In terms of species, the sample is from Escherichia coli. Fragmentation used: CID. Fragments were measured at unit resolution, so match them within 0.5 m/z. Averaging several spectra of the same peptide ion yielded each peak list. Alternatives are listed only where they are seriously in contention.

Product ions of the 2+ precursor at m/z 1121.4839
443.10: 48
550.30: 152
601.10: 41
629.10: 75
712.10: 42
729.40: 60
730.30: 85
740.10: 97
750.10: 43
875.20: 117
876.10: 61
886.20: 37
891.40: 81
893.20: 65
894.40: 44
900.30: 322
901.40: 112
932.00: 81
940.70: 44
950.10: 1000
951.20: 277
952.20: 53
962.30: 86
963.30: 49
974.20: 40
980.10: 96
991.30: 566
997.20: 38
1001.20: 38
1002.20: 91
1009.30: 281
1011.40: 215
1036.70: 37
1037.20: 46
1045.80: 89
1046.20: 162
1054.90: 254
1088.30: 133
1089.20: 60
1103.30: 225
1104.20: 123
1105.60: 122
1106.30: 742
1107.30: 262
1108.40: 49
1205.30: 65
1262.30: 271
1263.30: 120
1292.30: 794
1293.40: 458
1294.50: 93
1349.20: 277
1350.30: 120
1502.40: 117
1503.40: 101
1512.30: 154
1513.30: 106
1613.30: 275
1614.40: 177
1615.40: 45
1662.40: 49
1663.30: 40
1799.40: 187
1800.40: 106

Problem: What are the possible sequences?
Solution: DDIVWTYSGVRPLC(cam)DDESD
Probability: 0.99

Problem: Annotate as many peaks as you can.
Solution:
950.10 y8
1292.30 b11
1106.30 y9
1293.40 b11 13C
900.30 y15^2
951.20 y8 13C
1349.20 y12
1613.30 y14
1262.30 y11
1107.30 y9 13C
1054.90 b18^2 or y18-H2O^2
1011.40 b17^2
1799.40 y15
1614.40 y14 13C
1512.30 y13
1263.30 y11 13C
1350.30 y12 13C
875.20 b7-H2O
1502.40 b13
1513.30 y13 13C
1800.40 y15 13C
1503.40 b13 13C
740.10 y6
980.10 b8
962.30 b8-H2O
932.00 y8-H2O
629.10 b5
893.20 b7
1205.30 y10
876.10 b7-H2O 13C
963.30 b8-H2O 13C
1662.40 b14
443.10 b4
1037.20 b9
940.70 y16-H2O^2
712.10 b6-H2O
601.10 a5
1663.30 b14 13C
997.20 y17-H2O^2